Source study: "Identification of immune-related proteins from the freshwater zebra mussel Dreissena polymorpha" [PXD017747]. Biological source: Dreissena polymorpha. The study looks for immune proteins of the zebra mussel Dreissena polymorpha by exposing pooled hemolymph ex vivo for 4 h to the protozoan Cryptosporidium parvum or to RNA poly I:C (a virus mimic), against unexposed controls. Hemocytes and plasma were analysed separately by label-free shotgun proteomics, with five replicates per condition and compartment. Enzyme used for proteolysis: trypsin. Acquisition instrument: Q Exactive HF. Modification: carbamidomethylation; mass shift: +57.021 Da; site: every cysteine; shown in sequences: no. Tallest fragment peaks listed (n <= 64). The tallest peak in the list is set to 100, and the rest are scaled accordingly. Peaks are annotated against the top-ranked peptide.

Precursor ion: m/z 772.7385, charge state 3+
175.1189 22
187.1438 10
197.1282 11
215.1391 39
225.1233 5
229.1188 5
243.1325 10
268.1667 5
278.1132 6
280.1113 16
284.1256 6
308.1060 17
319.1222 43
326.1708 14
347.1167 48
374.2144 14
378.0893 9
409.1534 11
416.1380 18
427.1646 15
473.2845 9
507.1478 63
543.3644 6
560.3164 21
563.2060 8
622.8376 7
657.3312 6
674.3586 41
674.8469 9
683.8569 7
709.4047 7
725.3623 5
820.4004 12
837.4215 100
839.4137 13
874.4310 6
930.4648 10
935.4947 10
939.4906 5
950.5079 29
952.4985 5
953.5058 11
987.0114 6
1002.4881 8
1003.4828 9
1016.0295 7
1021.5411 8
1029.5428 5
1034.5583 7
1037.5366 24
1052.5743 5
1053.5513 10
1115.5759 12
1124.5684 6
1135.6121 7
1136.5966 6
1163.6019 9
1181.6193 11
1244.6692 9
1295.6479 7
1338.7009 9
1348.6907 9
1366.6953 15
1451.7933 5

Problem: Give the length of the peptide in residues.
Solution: 20 residues.

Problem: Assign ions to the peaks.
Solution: 175.1189: y1; 374.2144: y3; 473.2845: y4; 560.3164: y5; 674.3586: y6; 837.4215: y7; 950.5079: y8; 1021.5411: y9; 930.4648: y16++; 987.0114: y17++; 1037.5366: y18++; 243.1325: b2; 953.5058: b8; 1052.5743: b9; 1181.6193: b10; 1295.6479: b11; 1366.6953: b12; 683.8569: b12++; 657.3312: y6-NH3; 820.4004: y7-NH3; 225.1233: b2-H2O; 326.1708: b3-H2O; 709.4047: b6-H2O; 935.4947: b8-H2O; 1034.5583: b9-H2O; 1163.6019: b10-H2O; 1348.6907: b12-H2O; 674.8469: b12-H2O++; 215.1391: a2; 1338.7009: a12; 229.1188: internal-EV; 278.1132: internal-YN

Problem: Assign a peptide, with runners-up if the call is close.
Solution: {"ELTLNRPEVENAIYNSVAQR": 0.99}